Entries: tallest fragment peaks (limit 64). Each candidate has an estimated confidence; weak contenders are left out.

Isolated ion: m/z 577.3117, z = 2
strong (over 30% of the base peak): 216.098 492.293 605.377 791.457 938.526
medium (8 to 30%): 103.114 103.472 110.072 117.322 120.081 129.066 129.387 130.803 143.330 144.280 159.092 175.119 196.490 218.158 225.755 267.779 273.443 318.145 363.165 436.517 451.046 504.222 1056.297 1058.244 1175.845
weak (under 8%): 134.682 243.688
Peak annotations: 175.119 [y1], 492.293 [y4], 605.377 [y5], 791.457 [y6], 938.526 [y7], 216.098 [b2], 363.165 [b3], 120.081 [imm. F], 159.092 [imm. W]
Putative peptide: TNFWIGLFR (prob. 0.99)
Formula: C57H80N14O12 | Mass error: +0.7 ppm | Bonds covered: 5 of 8 | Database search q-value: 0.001 | From protein: Macrophage mannose receptor 1 (MRC1, P22897) | Location: 1293-1301 | Measured neutral mass: 1152.609 Da | Residues whose order the peaks leave open: T1-N2, G6-F8

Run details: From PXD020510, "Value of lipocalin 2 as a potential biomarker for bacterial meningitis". Organism: Homo sapiens. Sample conditions: material: cerebrospinal fluid. Proteins were proteolysed with trypsin. The measurements were made on Q Exactive HF.